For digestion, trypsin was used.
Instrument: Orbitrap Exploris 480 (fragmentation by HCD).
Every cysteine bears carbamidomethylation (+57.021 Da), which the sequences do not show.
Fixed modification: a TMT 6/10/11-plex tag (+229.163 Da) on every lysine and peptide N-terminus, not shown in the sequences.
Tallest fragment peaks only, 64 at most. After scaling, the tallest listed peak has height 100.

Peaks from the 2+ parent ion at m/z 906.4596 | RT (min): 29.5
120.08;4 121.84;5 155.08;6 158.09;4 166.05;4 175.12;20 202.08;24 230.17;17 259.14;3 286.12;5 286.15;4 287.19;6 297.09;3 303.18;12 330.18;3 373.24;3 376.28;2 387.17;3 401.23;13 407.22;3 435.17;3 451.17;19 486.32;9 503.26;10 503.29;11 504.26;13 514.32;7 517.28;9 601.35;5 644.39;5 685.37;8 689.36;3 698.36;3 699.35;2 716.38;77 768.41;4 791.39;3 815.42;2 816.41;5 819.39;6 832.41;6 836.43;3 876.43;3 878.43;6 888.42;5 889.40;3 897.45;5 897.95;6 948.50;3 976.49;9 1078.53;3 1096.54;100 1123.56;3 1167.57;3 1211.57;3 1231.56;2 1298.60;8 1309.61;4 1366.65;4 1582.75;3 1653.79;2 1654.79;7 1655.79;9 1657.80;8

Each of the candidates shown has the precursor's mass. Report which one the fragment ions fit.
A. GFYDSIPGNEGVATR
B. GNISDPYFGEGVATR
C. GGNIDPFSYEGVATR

B fits best.

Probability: 99%
Matched peaks:
  120.08 imm. F
  158.09 y1-17
  175.12 y1
  230.17 cleaved tag
  259.14 y2-17
  287.19 b1
  330.18 y3-17
  373.24 a2
  401.23 b2
  486.32 a3
  503.29 y5
  514.32 b3
  601.35 b4
  689.36 y7
  698.36 b5-18
  699.35 b5-17
  716.38 b5
  819.39 y8-17
  836.43 y8
  897.45 precursor-18^2
  897.95 precursor-17^2
  948.50 a7
  976.49 b7
  1078.53 y10-18
  1096.54 y10
  1123.56 b8
  1211.57 y11
  1298.60 y12
  1366.65 b11